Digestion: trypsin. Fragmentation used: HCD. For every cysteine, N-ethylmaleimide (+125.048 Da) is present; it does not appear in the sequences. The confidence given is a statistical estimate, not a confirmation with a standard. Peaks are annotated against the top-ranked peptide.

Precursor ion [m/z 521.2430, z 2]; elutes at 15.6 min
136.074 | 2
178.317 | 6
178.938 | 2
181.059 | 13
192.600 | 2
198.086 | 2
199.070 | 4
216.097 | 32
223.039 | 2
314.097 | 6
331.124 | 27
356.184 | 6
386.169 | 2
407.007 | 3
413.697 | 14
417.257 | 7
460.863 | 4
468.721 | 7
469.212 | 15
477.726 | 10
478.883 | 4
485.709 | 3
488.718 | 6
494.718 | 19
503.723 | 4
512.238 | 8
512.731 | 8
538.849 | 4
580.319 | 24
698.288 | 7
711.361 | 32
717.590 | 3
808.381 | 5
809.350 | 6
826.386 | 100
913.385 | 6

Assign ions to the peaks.
| m/z | ion |
|---|---|
| 417.26 | y3 |
| 580.32 | y4 |
| 711.36 | y5 |
| 356.18 | y5++ |
| 826.39 | y6 |
| 413.70 | y6++ |
| 477.73 | y7++ |
| 216.10 | b2 |
| 331.12 | b3 |
| 808.38 | y6-H2O |
| 468.72 | y7-H2O++ |
| 469.21 | y7-NH3++ |
| 198.09 | b2-H2O |
| 199.07 | b2-NH3 |
| 314.10 | b3-NH3 |
| 512.24 | parent-H2O++ |
| 512.73 | parent-NH3++ |
| 136.07 | Imm-Y |

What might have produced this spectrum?
SQDMYNRK
Match confidence: 99%

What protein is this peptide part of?
5-methyltetrahydropteroyltriglutamate--homocysteine S-methyltransferase (Rt10032_c10g4171, A0A511KL18, Rhodotorula toruloides), residues 411 to 418; it is shared, with other genes numbering 2.

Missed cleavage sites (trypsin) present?
1; cleavage was missed after R7.

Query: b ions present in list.
b2 and b3.

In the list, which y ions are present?
y3, y4, y5, y6 and y7.